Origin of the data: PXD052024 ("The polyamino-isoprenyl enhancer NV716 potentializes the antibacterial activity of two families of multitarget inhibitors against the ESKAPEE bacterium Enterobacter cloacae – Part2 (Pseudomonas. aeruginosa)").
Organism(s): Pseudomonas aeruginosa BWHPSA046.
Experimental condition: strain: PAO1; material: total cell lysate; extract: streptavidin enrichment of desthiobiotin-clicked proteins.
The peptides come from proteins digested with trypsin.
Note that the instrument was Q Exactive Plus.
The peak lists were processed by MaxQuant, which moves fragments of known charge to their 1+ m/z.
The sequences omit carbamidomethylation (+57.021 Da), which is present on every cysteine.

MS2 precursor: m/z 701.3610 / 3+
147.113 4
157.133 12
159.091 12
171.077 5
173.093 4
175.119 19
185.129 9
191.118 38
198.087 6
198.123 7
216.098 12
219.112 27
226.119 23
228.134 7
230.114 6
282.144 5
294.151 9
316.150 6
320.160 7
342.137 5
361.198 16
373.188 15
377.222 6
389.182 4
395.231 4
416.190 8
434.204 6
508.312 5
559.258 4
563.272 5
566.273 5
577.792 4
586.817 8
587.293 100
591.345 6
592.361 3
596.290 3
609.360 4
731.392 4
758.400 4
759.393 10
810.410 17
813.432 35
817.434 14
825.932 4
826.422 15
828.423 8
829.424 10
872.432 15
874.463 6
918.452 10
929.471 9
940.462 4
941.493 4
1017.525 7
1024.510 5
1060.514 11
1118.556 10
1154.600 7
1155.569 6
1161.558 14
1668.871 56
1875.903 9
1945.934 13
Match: AFTNPPSILTSTNK[+43.0058]PEWR (prob. 90%)
Elemental formula: C94H144N26O29; Theoretical neutral mass: 2101.0593 Da; Bond coverage: 11 of 17; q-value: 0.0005; Order taken from the database: A1-F2, P5-I8, S11-T12, P15-E16
Fragment assignments: y4 = 587.29, y14 = 1668.87, a2 = 191.12, b2 = 219.11, y1 = 175.12, b8-H2O = 810.41, y2 = 361.20, y14-NH3(2+) = 826.42, y6 = 872.43, y9 = 1161.56, int TN = 216.10, imm W = 159.09, y8 = 1060.51, y4(2+) = 294.15, b8 = 828.42, b4-H2O = 416.19, b3 = 320.16, b4 = 434.20, int TN-H2O = 198.09, int PPSIL = 508.31, int PPS = 282.14, int PPSI = 395.23, y14-H2O(2+) = 825.93, int PPSILT = 609.36, y5 = 758.40